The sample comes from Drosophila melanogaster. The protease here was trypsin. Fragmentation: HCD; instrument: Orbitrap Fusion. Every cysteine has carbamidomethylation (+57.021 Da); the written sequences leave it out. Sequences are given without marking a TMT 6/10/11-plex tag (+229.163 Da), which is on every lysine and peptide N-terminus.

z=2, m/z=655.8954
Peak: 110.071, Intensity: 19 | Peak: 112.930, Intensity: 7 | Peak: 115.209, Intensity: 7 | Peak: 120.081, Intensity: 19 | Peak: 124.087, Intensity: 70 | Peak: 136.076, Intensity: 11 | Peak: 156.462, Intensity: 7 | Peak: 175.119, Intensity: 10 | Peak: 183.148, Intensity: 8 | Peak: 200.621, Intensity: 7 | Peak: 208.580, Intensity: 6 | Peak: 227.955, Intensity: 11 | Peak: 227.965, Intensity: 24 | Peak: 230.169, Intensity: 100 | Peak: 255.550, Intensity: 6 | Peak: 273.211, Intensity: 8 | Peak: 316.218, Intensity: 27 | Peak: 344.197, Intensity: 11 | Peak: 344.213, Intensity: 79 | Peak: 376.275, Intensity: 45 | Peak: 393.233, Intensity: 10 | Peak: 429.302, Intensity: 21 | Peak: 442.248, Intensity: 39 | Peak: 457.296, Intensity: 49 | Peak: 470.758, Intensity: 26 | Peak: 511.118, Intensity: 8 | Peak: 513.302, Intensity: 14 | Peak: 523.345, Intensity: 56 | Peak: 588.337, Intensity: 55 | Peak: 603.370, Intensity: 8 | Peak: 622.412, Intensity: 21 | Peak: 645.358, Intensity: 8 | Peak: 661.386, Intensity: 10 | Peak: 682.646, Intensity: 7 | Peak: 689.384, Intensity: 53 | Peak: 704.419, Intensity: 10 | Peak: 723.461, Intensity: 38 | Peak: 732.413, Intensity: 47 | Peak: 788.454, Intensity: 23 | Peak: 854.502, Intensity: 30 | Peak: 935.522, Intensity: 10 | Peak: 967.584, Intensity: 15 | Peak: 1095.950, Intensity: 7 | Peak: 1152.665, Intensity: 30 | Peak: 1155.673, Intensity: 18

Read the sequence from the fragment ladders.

For precursor m/z 655.8954 and charge 2+: neutral mass 1309.776 Da.

Reading the y ions from the C-terminus, with water plus a proton (19.018) as the start:
y1 376.275: +357.257 = K(+229.16)
y2 523.345: +147.070 = F
y3 622.412: +99.067 = V
y4 723.461: +101.049 = T
y5 854.502: +131.041 = M
y6 967.584: +113.082 = L/I
Remaining mass between the last y ion and MH+: 343.20 = N with the terminal +229.16

b series, N-terminal end first, starting from the mass of a proton (1.007):
b1 344.213: +343.206 = N with the terminal +229.16
b2 457.296: +113.083 = L/I
b3 588.337: +131.041 = M
b4 689.384: +101.047 = T
b5 788.454: +99.070 = V
b6 935.522: +147.068 = F
Delta mass, final b ion to full peptide (MH+ minus water): 357.25 = K(+229.16)

Result: NLMTVFK, 1309.783 Da (calculated). The masses do not tell L from I, so that choice is not read from the ladders.

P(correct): 90%
Fragment matches: 120.081 (imm(F)), 230.169 (cleaved tag), 316.218 (a1), 344.213 (b1), 376.275 (y1), 429.302 (a2), 457.296 (b2), 523.345 (y2), 588.337 (b3), 622.412 (y3), 661.386 (a4), 689.384 (b4), 723.461 (y4), 788.454 (b5), 854.502 (y5), 935.522 (b6), 967.584 (y6)